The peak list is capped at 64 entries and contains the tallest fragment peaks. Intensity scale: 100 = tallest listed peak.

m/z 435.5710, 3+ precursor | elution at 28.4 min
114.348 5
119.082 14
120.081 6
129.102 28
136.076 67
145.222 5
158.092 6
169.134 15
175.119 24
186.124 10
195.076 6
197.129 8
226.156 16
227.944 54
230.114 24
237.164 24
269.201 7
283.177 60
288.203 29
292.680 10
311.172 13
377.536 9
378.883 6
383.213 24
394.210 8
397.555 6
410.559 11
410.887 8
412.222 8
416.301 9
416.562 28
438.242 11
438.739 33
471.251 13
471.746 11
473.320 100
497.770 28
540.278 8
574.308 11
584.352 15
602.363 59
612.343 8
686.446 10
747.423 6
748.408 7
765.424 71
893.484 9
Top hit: GGT(-18.01)LTQYEGKLR
Confidence: 80%
Neutral mass: 1303.691 Da
Annotated peaks: 136.076 (imm. Y) | 158.092 (y1-NH3) | 169.134 (int. T(-18.01)L-CO) | 175.119 (y1) | 186.124 (int. GK) | 197.129 (int. T(-18.01)L) | 230.114 (int. TQ) | 237.164 (y4 2+) | 283.177 (a4) | 288.203 (y2) | 292.680 (y5-H2O 2+) | 311.172 (b4) | 383.213 (y6 2+) | 394.210 (b5-H2O) | 397.555 (y10 3+) | 412.222 (b5) | 416.301 (y3) | 416.562 (y11 3+) | 438.242 (y7-H2O 2+) | 473.320 (y4) | 497.770 (y8 2+) | 540.278 (b6) | 584.352 (y5-H2O) | 602.363 (y5) | 747.423 (y6-H2O) | 765.424 (y6) | 893.484 (y7)

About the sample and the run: Species listed for the study: Mus musculus and Heterocephalus glaber. Experimental condition: extract: in-gel tryptic digest. Digested with trypsin. The fragmentation method was HCD, and the measurements were made on Orbitrap Exploris 480.